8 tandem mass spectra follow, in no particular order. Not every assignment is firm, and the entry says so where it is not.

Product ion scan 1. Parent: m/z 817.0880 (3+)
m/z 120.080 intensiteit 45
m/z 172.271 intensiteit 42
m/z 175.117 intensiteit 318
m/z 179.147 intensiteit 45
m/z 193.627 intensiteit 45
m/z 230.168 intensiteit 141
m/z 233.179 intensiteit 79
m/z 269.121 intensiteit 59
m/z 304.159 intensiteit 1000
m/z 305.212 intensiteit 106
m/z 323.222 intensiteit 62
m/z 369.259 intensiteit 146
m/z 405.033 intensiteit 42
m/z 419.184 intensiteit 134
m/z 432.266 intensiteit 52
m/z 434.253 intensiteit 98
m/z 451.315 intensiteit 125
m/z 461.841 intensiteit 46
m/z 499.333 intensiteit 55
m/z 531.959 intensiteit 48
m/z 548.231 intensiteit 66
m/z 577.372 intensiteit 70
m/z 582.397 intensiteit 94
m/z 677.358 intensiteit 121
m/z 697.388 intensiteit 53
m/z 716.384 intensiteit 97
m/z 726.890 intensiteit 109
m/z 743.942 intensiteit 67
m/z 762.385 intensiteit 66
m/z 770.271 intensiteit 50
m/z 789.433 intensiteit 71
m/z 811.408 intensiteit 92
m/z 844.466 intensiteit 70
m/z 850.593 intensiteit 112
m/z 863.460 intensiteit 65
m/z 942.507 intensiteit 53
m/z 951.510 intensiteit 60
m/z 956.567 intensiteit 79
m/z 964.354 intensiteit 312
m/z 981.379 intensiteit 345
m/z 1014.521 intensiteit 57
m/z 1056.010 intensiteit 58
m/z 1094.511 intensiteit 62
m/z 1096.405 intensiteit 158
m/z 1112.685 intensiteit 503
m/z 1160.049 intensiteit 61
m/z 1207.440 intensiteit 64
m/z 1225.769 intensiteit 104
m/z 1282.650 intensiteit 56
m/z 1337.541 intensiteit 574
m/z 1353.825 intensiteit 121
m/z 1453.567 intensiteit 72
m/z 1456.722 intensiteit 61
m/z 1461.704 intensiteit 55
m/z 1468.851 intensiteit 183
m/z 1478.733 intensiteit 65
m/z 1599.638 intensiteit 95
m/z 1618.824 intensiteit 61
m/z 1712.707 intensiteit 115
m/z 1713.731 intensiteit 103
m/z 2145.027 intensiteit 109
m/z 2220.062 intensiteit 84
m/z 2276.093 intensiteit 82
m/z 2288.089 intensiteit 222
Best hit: [TMTpro]-K[TMTpro]IFDLQDW[Dioxidation]SQEDER
Estimated confidence: 85%
Also possible: none found
Mods: a TMTpro tag on the N-terminus, a TMTpro tag on K1 and dioxidation on W8
Calculated monoisotopic mass: 2448.2418 Da
Mass error: +0.1 ppm
Matched intensity: 59%
Backbone bonds with an ion: 11 of 13
Peak labels: immonium F 120.080, y(1)+ 175.117, y(2)+ 304.159, whole tag 305.212, b(1)++ 369.259, y(3)+ 419.184, b(3)++ 499.333, y(4)+ 548.231, p-NH3+++ 811.408, b(2)+ 850.593, b(10)-H2O++ 942.507, b(10)++ 951.510, y(7)-NH3+ 964.354, y(7)+ 981.379, y(8)+ 1096.405, b(4)+ 1112.685, y(9)-NH3+ 1207.440, b(5)+ 1225.769, y(10)+ 1337.541, b(6)+ 1353.825, b(7)+ 1468.851, y(12)+ 1599.638

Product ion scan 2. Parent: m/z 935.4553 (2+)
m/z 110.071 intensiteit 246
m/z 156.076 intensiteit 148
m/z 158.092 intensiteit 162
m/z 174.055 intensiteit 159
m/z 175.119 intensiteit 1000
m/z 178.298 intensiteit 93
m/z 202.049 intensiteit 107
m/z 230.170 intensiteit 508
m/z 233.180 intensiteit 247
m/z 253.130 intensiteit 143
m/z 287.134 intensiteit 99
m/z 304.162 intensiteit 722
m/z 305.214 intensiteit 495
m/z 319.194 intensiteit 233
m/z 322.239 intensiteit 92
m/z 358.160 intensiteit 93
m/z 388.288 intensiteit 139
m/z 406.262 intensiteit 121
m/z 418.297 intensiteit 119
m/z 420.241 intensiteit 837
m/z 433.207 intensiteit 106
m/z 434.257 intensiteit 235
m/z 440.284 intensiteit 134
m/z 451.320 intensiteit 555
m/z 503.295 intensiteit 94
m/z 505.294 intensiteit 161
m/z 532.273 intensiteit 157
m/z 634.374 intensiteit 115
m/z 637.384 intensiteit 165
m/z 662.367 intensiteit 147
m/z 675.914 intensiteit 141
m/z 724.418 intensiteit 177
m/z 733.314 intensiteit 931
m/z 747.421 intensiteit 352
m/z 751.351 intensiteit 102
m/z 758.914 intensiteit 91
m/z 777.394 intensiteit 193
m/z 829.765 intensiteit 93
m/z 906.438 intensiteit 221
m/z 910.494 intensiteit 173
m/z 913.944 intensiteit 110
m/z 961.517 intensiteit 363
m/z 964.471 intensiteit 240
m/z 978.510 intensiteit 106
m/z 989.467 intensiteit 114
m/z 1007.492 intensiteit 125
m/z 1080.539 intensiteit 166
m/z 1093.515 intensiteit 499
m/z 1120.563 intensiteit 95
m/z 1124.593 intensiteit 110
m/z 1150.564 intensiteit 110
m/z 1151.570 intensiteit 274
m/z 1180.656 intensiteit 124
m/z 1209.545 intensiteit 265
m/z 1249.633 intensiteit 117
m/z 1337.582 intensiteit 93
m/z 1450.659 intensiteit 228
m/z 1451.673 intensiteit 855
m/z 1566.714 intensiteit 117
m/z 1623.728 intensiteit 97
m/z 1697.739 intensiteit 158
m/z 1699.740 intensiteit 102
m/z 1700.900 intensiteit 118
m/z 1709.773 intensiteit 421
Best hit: [TMTpro]-DLEDETLW[Dioxidation]VEER
Estimated confidence: 90%
Also possible: none found
Mods: a TMTpro tag on the N-terminus and dioxidation on W8
Calculated monoisotopic mass: 1868.8964 Da
Mass error: -0.2 ppm
Matched intensity: 44%
Backbone bonds with an ion: 11 of 11
Peak labels: y(1)-NH3+ 158.092, y(1)+ 175.119, y(2)-NH3+ 287.134, y(2)+ 304.162, whole tag 305.214, int LED 358.160, b(1)+ 420.241, y(3)+ 433.207, y(4)+ 532.273, a(3)+ 634.374, b(3)+ 662.367, y(5)-NH3+ 733.314, b(4)+ 777.394, b(5)+ 906.438, y(7)+ 964.471, b(6)-H2O+ 989.467, b(6)+ 1007.492, y(8)+ 1093.515, b(7)+ 1120.563, y(10)+ 1337.582, y(11)+ 1450.659

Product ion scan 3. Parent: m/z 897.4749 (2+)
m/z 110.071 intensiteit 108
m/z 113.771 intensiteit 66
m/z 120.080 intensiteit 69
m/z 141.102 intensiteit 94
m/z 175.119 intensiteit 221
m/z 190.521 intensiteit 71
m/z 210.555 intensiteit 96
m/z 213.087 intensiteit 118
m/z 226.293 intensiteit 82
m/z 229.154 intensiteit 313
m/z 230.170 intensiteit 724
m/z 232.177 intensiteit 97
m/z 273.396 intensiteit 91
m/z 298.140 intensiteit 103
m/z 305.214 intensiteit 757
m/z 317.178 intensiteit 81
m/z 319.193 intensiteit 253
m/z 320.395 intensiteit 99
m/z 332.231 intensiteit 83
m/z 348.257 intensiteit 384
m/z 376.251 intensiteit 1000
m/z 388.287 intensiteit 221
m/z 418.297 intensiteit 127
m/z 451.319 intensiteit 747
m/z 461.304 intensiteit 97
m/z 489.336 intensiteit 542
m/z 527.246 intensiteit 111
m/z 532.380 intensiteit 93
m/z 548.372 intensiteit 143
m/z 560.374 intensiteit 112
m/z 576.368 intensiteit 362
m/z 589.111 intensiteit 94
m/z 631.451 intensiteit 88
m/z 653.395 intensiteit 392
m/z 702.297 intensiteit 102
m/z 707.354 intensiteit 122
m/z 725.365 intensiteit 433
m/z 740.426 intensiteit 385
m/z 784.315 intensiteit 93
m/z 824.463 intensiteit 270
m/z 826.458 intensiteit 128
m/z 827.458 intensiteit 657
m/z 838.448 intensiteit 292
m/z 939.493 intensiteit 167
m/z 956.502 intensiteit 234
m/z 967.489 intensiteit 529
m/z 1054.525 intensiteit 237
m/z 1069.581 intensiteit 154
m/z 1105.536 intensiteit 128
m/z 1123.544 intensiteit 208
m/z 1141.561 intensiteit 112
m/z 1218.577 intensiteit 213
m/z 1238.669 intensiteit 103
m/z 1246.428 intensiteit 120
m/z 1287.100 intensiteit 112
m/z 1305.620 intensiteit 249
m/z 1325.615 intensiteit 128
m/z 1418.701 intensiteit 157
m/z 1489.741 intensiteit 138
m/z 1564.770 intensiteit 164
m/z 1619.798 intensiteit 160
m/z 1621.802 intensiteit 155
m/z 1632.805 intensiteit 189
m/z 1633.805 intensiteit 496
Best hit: [+304.2071]-ALSC[+45.9877]LESSW[+15.9949]K[+304.2071]
Estimated confidence: 40%
Also possible: none found
Peak labels: whole tag 305.214, a(1)+ 348.257, b(1)+ 376.251, y(1)+ 451.319, b(2)+ 489.336, a(3)+ 548.372, b(3)+ 576.368, y(2)+ 653.395, b(4)-H2O+ 707.354, b(4)+ 725.365, y(3)+ 740.426, y(4)+ 827.458, b(5)+ 838.448, a(6)+ 939.493, y(5)+ 956.502, b(6)+ 967.489, b(7)+ 1054.525, y(6)+ 1069.581, b(8)-H2O+ 1123.544, b(8)+ 1141.561, y(7)+ 1218.577, y(8)+ 1305.620, b(9)-H2O+ 1325.615, y(9)+ 1418.701

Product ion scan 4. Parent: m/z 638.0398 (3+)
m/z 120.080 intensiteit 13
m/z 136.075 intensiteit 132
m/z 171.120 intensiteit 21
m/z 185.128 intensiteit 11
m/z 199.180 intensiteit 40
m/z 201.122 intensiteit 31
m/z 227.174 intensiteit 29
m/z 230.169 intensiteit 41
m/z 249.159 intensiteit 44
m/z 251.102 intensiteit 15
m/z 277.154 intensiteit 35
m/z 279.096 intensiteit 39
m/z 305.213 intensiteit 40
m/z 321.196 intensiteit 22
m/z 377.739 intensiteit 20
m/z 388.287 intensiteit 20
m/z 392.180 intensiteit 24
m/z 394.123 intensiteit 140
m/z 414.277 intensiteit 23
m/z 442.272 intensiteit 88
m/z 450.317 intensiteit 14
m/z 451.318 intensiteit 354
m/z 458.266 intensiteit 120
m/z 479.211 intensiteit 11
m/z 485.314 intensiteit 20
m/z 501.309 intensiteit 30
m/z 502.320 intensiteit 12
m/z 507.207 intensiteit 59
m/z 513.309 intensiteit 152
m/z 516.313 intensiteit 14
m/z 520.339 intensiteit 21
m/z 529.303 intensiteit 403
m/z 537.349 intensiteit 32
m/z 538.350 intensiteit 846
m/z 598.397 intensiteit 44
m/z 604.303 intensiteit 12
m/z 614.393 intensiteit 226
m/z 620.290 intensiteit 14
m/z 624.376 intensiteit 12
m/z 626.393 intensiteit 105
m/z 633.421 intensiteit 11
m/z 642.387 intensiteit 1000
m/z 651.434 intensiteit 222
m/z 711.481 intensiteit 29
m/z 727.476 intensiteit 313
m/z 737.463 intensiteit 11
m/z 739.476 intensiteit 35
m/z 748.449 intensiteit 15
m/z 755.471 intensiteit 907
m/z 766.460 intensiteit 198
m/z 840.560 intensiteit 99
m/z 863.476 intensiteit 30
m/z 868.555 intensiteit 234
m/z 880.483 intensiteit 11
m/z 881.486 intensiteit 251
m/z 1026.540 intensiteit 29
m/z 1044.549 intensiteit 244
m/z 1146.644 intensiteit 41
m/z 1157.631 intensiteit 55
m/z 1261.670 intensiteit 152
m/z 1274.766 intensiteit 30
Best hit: [TMTpro]-H[Oxidation]ALIIYDDLSK[TMTpro]
Estimated confidence: 70%
Also possible: none found
Peak labels: immonium Y 136.075, int AL 185.128, int LI-CO 199.180, int LS 201.122, int LI 227.174, int IY-CO 249.159, int YD-CO 251.102, int IY 277.154, int YD 279.096, whole tag 305.213, int IYD 392.180, int YDD 394.123, y(1)+ 451.318, b(1)+ 458.266, a(2)+ 501.309, int IYDD 507.207, b(6)++ 516.313, y(2)-H2O+ 520.339, b(2)+ 529.303, y(2)+ 538.350, a(3)+ 614.393, b(3)-H2O+ 624.376, y(3)-H2O+ 633.421, b(3)+ 642.387, y(3)+ 651.434, a(4)+ 727.476, b(4)-H2O+ 737.463, y(4)-H2O+ 748.449, b(4)+ 755.471, y(4)+ 766.460, a(5)+ 840.560, y(5)-H2O+ 863.476, b(5)+ 868.555, y(5)+ 881.486, y(6)-H2O+ 1026.540, y(6)+ 1044.549, b(7)+ 1146.644, y(7)+ 1157.631, b(8)+ 1261.670

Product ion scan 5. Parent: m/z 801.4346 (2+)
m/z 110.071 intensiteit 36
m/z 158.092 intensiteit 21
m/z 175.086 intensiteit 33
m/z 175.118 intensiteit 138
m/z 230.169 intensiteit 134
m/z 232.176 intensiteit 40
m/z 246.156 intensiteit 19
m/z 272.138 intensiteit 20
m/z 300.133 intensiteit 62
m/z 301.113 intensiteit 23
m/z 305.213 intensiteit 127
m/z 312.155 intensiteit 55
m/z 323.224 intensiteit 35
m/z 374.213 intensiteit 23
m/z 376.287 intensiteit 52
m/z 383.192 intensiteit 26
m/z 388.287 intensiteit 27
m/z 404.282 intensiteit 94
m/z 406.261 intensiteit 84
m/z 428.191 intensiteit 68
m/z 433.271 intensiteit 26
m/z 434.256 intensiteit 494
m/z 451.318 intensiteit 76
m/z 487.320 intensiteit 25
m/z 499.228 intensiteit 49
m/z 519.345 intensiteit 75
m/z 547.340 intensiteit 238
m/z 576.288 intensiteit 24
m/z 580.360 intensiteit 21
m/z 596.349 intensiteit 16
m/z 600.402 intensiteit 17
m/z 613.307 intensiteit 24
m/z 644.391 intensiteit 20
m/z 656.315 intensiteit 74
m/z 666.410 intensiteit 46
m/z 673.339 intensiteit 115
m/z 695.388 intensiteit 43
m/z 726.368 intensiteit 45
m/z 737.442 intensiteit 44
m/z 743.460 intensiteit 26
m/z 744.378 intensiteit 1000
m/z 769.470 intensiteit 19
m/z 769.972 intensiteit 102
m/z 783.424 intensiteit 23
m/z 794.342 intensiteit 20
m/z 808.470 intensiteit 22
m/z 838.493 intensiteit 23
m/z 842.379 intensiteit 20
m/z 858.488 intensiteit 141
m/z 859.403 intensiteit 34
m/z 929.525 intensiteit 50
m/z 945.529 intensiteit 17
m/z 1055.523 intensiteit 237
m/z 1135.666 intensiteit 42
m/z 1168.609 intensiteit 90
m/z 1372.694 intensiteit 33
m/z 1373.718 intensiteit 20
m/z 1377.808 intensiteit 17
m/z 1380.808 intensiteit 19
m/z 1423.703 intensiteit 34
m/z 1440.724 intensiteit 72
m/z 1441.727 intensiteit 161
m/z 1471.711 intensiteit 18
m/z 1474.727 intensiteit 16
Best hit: [TMTpro]-EIPVDAPW[Oxidation]QAR
Estimated confidence: 70%
Also possible: none found
Peak labels: y(1)-NH3+ 158.092, y(1)+ 175.118, y(2)+ 246.156, int PW[Oxidation]-CO 272.138, int PW[Oxidation] 300.133, whole tag 305.213, int PVD 312.155, y(3)+ 374.213, int PVDA 383.192, a(1)+ 406.261, int PW[Oxidation]Q 428.191, b(1)+ 434.256, int APW[Oxidation]Q 499.228, a(2)+ 519.345, b(2)+ 547.340, y(4)+ 576.288, b(3)+ 644.391, y(5)-NH3+ 656.315, y(5)+ 673.339, b(4)+ 743.460, y(6)+ 744.378, y(7)-NH3+ 842.379, b(5)+ 858.488, y(7)+ 859.403, b(6)+ 929.525, y(9)+ 1055.523, y(10)+ 1168.609

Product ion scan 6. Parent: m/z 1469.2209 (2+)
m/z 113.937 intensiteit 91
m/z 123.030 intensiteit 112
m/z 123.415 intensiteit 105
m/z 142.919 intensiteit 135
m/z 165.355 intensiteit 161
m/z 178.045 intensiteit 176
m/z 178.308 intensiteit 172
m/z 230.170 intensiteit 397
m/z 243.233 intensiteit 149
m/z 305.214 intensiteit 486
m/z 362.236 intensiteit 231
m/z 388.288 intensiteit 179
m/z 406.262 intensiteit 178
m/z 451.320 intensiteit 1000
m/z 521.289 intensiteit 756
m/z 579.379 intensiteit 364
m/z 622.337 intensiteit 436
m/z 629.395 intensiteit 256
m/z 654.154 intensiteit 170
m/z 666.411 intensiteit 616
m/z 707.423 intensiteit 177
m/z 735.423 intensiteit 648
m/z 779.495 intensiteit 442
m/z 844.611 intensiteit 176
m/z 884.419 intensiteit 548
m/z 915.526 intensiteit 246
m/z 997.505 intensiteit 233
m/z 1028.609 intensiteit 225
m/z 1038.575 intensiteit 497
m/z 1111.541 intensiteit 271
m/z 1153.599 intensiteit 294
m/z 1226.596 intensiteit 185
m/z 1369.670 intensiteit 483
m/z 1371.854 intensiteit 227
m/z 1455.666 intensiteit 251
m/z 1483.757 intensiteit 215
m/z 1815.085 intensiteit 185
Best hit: [+304.2071]-TDTLC[+45.9877]LNNTEISEN[+0.9840]GSDLSQK[+304.2071]
Estimated confidence: 90%
Also possible: none found
Peak labels: whole tag 305.214, b(1)+ 406.262, y(1)+ 451.320, b(2)+ 521.289, y(2)+ 579.379, b(3)+ 622.337, y(3)+ 666.411, a(4)+ 707.423, b(4)+ 735.423, y(4)+ 779.495, b(5)+ 884.419, b(6)+ 997.505, y(7)+ 1038.575, b(7)+ 1111.541, y(8)+ 1153.599, y(10)+ 1369.670, b(10)+ 1455.666

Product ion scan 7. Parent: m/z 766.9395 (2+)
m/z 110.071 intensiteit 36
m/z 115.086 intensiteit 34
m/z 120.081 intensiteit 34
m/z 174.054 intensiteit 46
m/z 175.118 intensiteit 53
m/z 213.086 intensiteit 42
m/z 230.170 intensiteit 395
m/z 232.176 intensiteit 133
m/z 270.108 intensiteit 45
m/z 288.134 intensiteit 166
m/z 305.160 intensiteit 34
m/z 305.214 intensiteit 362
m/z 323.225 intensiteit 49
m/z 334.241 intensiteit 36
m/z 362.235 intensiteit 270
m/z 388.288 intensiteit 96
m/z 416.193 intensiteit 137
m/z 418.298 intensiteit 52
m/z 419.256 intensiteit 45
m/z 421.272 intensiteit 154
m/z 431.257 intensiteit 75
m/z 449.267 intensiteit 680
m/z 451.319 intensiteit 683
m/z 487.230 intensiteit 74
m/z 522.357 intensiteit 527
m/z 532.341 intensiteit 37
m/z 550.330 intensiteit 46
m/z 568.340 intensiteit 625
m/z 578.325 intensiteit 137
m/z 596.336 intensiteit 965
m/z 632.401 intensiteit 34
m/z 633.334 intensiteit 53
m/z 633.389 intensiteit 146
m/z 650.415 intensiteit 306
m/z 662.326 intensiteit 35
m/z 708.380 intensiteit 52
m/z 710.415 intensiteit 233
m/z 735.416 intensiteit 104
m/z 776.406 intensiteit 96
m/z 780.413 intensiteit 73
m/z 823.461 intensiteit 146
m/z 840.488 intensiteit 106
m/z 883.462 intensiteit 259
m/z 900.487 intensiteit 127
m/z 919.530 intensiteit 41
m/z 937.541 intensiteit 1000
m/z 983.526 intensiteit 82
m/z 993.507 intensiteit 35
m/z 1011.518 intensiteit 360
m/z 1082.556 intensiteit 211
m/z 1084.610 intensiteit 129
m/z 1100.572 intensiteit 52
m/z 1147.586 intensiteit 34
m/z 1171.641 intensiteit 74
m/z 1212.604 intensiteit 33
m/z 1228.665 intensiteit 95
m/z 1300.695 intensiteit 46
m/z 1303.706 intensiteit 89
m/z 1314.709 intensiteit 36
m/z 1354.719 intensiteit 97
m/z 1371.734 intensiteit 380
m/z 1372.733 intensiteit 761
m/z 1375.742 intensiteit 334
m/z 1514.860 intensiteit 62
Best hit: [TMTpro]-GSFPW[Trp->Kynurenin]QAK[TMTpro]
Estimated confidence: 90%
Also possible: none found
Mods: a TMTpro tag on the N-terminus, oxidation to kynurenine on W5 and a TMTpro tag on K8
Calculated monoisotopic mass: 1531.8644 Da
Mass error: +0.0 ppm
Matched intensity: 66%
Backbone bonds with an ion: 7 of 7
Peak labels: immonium F 120.081, int PW[Trp->Kynurenin] 288.134, whole tag 305.214, a(1)+ 334.241, b(1)+ 362.235, int PW[Trp->Kynurenin]Q 416.193, a(2)+ 421.272, b(2)-H2O+ 431.257, b(2)+ 449.267, y(1)+ 451.319, int PW[Trp->Kynurenin]QA 487.230, y(2)+ 522.357, a(3)+ 568.340, b(3)-H2O+ 578.325, b(3)+ 596.336, y(3)-H2O+ 632.401, y(3)-NH3+ 633.389, y(3)+ 650.415, y(4)-NH3+ 823.461, y(4)+ 840.488, b(5)+ 883.462, y(5)+ 937.541, a(6)+ 983.526, b(6)-H2O+ 993.507, b(6)+ 1011.518, b(7)+ 1082.556, y(6)+ 1084.610, y(7)+ 1171.641

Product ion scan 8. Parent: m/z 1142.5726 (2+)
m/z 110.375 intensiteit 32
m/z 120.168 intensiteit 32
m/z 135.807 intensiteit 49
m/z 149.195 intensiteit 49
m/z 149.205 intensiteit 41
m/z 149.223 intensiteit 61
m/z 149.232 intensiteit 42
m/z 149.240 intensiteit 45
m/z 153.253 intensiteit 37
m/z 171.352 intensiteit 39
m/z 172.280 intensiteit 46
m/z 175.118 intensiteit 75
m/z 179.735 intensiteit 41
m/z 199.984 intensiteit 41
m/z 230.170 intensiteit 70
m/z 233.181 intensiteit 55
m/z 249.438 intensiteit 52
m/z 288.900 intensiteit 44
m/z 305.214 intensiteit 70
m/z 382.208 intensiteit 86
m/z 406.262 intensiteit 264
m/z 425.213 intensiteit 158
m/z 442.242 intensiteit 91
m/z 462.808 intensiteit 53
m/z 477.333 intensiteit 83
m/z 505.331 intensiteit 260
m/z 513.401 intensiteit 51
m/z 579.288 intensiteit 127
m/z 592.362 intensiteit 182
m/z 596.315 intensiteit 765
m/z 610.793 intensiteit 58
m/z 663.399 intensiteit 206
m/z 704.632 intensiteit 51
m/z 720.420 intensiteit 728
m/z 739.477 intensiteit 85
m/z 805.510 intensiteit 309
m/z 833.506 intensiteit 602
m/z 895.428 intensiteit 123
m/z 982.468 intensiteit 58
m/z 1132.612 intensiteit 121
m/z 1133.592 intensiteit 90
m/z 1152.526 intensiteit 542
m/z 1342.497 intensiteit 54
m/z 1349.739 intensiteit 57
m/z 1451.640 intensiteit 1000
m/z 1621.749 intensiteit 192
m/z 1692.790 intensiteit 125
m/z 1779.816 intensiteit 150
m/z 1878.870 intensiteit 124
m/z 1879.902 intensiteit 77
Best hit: [TMTpro]-TVSAGIP[Oxidation]GEP[Oxidation]GSP[Oxidation]GEPGPP[Oxidation]GR
Estimated confidence: 70%
Also possible: none found
Peak labels: y(1)+ 175.118, whole tag 305.214, b(1)+ 406.262, y(4)-NH3+ 425.213, y(4)+ 442.242, a(2)+ 477.333, b(2)+ 505.331, y(6)-NH3+ 579.288, b(3)+ 592.362, y(6)+ 596.315, b(4)+ 663.399, b(5)+ 720.420, a(6)+ 805.510, b(6)+ 833.506, y(9)+ 895.428, y(10)+ 982.468, b(9)+ 1132.612, y(12)+ 1152.526, y(15)+ 1451.640, y(17)+ 1621.749, y(18)+ 1692.790, y(19)+ 1779.816, y(20)+ 1878.870

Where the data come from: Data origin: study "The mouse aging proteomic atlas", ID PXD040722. Biological source: Mus musculus. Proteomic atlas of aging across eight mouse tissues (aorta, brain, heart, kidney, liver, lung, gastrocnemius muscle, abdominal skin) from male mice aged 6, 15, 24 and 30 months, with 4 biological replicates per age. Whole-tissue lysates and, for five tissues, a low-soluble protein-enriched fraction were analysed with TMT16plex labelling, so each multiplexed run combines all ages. The protein sample was treated with trypsin for digestion. These spectra were measured on Orbitrap Fusion Lumos.